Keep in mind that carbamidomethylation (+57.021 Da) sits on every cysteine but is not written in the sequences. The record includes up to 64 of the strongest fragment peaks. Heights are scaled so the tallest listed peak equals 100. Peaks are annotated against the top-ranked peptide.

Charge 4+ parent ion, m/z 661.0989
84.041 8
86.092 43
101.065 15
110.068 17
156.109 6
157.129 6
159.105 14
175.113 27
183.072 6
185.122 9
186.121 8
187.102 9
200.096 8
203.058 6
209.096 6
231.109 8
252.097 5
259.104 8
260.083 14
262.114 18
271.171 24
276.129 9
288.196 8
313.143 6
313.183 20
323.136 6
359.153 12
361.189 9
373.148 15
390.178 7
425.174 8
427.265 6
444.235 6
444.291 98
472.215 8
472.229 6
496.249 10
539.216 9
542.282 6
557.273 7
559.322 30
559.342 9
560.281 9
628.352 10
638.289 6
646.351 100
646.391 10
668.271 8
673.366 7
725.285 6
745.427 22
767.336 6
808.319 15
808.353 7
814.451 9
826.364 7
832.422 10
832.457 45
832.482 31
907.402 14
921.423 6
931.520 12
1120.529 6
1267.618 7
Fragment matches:
271.171 → y2-NH3
313.183 → b3
359.153 → int(VSDG)
361.189 → int(FNV)
390.178 → int(QFN)
425.174 → int(SEAH)
427.265 → y4-NH3
444.291 → y4
557.273 → b5-NH3
559.322 → y5
628.352 → y6-H2O
646.351 → y6
673.366 → b6
745.427 → y7
814.451 → y8-H2O
832.457 → y8
931.520 → y9
Peptide call: IAQFNVVSEAHNEGTIVSVSDGVIR, 90%
Chemical formula: C114H185N33O39; Calculated mass: 2640.3507 Da; Mass error: +6.0 ppm; Matched intensity: 47%; Cleavages seen: 8 of 24; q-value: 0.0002; From protein: ATP synthase subunit alpha (atpA, A6TG38); Measured neutral mass: 2640.366 Da

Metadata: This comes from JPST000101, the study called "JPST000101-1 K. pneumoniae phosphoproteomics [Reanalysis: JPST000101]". Sample: Klebsiella pneumoniae. Conditions of this sample: extract: phosphopeptide enrichment. Proteins were cut into peptides with trypsin. Data were collected on TripleTOF 5600.